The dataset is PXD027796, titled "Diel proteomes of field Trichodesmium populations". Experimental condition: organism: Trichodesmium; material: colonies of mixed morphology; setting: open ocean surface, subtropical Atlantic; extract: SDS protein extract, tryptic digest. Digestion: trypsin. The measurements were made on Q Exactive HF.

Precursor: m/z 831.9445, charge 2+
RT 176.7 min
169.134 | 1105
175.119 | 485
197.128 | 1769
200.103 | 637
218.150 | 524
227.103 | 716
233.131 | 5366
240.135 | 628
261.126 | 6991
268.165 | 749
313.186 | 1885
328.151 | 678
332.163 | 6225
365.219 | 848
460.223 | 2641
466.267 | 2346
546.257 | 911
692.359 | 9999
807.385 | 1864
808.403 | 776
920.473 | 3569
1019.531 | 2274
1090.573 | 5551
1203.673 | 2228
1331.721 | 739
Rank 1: M(ox)LAQLAVLDPETFAK
ID confidence: high, 99%
Not ruled out: none close
Modified residues: oxidation on M1
Formula: C75H123N17O23S
Theoretical neutral mass: 1661.8698 Da
Intensity explained: 95%
Cleavages seen: 11 of 14
Peak identities: 197.128 -> b2-CH4SO, 200.103 -> internal AQ, 218.150 -> y2, 227.103 -> internal PE, 233.131 -> a2, 261.126 -> b2, 268.165 -> b3-CH4SO, 313.186 -> internal LAQ, 328.151 -> internal PET, 332.163 -> b3, 365.219 -> y3, 460.223 -> b4, 466.267 -> y4, 546.257 -> internal PETFA, 692.359 -> y6, 807.385 -> y7, 920.473 -> y8, 1019.531 -> y9, 1090.573 -> y10, 1203.673 -> y11, 1331.721 -> y12